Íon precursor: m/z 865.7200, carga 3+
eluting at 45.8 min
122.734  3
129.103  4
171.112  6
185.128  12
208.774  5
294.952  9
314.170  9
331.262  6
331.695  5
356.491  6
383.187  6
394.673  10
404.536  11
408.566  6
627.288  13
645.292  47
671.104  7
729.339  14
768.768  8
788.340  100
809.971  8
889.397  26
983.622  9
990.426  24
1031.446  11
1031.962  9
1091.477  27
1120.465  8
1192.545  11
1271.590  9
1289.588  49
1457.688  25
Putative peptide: LAEM[Oxidation]AWTTSMPAPTTTTPEEEER
Estimated confidence: 0.45
Lower-ranked matches: LAEMAWTTSM[Oxidation]PAPTTTTPEEEER (prob. 0.45)
Protein match: Soluble scavenger receptor cysteine-rich domain-containing protein SSC5D (SSC5D, A1L4H1)
Position in protein: 1545-1567
Taxon: Homo sapiens
Precursor neutral mass: 2594.138 Da
Fragment assignments, taking the likeliest candidate:
  788.340 y_6
  1289.588 y_11
  645.292 y_11(2+)
  1091.477 y_9
  889.397 y_7
  1457.688 y_13
  990.426 y_8
  729.339 y_13(2+)
  185.128 b_2
  1192.545 y_10
  394.673 y_6(2+)
  314.170 b_3
  1271.590 y_11-18
  1120.465 b_10-18

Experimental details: The specimen is from Homo sapiens. Digestion: trypsin. Fragmentation method: HCD.